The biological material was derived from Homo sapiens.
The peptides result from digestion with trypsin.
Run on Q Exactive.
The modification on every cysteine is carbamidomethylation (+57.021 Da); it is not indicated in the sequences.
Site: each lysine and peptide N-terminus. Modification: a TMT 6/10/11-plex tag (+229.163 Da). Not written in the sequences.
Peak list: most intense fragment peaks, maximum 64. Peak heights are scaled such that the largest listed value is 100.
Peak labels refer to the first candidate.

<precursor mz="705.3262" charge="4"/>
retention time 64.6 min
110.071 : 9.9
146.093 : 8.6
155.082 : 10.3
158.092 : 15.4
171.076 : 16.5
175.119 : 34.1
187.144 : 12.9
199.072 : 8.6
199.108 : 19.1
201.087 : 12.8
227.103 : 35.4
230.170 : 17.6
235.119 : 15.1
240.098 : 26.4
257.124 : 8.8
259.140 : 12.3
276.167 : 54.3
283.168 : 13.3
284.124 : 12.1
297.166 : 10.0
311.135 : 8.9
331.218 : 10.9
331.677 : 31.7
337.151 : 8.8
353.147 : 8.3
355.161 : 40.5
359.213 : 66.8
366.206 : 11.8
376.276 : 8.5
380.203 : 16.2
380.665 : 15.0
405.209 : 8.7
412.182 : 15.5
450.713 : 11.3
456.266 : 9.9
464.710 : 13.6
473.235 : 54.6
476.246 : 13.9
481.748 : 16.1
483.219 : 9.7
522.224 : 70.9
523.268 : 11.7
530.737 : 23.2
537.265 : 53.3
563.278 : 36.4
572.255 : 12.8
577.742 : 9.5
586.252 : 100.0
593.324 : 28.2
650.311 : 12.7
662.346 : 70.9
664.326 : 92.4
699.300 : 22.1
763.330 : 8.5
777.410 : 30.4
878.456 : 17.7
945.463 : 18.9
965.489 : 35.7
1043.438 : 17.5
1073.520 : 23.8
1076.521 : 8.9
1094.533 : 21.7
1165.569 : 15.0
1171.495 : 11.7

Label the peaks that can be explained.
175.119 [y1 +R]; 276.167 [y2 +T]; 405.209 [y3 +E]; 476.246 [y4 +A]; 563.278 [y5 +S]; 664.326 [y6 +T]; 777.410 [y7 +L]; 878.456 [y8 +T]; 965.489 [y9 +S]; 1094.533 [y10 +E]; 1165.569 [y11 +A]; 359.213 [b1 +E]; 456.266 [b2 +P]; 593.324 [b3 +H]; 297.166 [b3++]; 380.665 [b4++ +S(ph)]; 464.710 [b6++ +PA]; 1043.438 [b7 +D]; 522.224 [b7++]; 1171.495 [b8 +Q]; 586.252 [b8++]; 699.300 [b10++ +PE]; 763.330 [b11++ +Q]; 158.092 [y1-NH3]; 259.140 [y2-NH3]; 1076.521 [y10-H2O]; 662.346 [b4-H3PO4]; 331.677 [b4-H3PO4++]; 380.203 [b5-H3PO4++]; 945.463 [b7-H3PO4]; 473.235 [b7-H3PO4++]; 1073.520 [b8-H3PO4]; 537.265 [b8-H3PO4++]; 577.742 [b8-NH3++]; 650.311 [b10-H3PO4++]; 331.218 [a1]; 199.108 [int PE-CO]; 201.087 [int AE]; 227.103 [int PE]; 235.119 [int PH]; 257.124 [int QQ]; 284.124 [int PAD]; 337.151 [int QPE-H2O]; 355.161 [int QPE]; 412.182 [int PADQ]; 483.219 [int QPEQ]; 110.071 [immonium H]; 230.170 [intact tag]

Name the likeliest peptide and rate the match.
EPHS(ph)PADQPEQQAESTLTSAETR
Confidence: 99%
Runners-up: -

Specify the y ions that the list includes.
y1, y2, y3, y4, y5, y6, y7, y8, y9, y10 and y11.

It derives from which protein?
Zinc finger protein 106 (ZNF106, Q9H2Y7), residues 1325 to 1347.

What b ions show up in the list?
b1, b2, b3, b4, b6, b7, b8, b10 and b11.